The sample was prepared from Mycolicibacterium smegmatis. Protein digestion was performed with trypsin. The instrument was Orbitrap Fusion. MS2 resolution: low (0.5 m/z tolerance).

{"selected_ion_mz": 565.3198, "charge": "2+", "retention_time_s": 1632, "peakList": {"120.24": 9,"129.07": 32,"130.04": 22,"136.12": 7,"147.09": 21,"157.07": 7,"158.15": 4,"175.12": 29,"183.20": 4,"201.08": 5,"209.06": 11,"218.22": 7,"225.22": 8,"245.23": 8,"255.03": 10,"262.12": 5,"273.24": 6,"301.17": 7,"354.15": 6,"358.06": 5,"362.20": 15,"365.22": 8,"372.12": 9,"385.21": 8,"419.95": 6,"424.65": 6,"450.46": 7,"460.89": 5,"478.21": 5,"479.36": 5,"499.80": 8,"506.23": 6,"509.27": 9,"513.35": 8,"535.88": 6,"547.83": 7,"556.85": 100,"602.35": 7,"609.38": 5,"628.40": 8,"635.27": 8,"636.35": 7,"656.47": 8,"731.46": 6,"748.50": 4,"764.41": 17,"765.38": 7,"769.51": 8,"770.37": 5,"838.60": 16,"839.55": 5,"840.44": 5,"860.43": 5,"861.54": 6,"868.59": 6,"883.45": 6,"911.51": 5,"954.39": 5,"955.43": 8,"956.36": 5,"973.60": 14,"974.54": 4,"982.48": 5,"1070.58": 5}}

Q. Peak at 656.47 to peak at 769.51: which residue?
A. The gap is 113.04, which matches leucine or isoleucine (L/I), residue mass 113.08.

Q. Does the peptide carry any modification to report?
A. The answer is no.

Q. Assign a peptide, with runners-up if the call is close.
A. RLEEAGLVSR (99%)

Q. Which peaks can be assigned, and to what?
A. {"a(1)": 129.07, "y(1)-H2O": 157.07, "y(1)": 175.12, "y(2)-NH3": 245.23, "y(2)": 262.12, "y(5)-H2O": 513.35, "y(6)": 602.35, "a(6)": 628.40, "b(6)": 656.47, "y(7)": 731.46, "b(7)": 769.51, "b(7)+i": 770.37, "y(8)": 860.43, "b(8)": 868.59, "y(9)": 973.60, "y(9)+i": 974.54}

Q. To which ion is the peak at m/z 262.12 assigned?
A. That peak, m/z 262.12, is y(2): the last 2 residues (SR), charge 1+.